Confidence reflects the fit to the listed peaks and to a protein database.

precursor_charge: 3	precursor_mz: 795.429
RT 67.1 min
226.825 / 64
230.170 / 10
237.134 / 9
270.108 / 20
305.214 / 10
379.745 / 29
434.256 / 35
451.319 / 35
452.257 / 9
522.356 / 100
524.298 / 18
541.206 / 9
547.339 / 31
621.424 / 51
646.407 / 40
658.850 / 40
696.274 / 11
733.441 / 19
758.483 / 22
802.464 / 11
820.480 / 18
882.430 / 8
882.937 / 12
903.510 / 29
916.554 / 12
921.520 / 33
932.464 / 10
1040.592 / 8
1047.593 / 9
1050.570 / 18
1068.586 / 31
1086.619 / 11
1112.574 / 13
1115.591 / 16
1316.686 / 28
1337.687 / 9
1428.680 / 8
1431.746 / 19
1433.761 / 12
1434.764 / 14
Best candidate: (tmtpro)-EIVSSTFPGDMGTHVAK(tmtpro) - 99%
Formula: C93[13C]14H172N22[15N]4O32S; Matched intensity: 75%; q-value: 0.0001; Protein match: Arginine--tRNA ligase (argS, Q6MLI2); Location: 157-173; Taxon: Bdellovibrio bacteriovorus
Fragment assignments: {"internal HV": 237.134, "internal PGD": 270.108, "whole tag": 305.214, "y4²⁺": 379.745, "b1": 434.256, "y1": 451.319, "y2": 522.356, "y7²⁺": 524.298, "b2": 547.339, "y3": 621.424, "b3": 646.407, "y10²⁺": 658.850, "b4": 733.441, "y4": 758.483, "b5-H2O": 802.464, "b14²⁺": 882.430, "b14²⁺ 13C": 882.937, "b6-H2O": 903.510, "y6": 916.554, "b6": 921.520, "a7": 1040.592, "y7": 1047.593, "b7-H2O": 1050.570, "b7": 1068.586, "y10": 1316.686, "b10": 1337.687}

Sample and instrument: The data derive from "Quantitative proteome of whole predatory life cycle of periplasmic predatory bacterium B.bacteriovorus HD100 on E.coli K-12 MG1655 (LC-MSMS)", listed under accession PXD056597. The sample was sourced from Bdellovibrio bacteriovorus HD100. Enzyme used for proteolysis: trypsin. Measured on Orbitrap Fusion Lumos.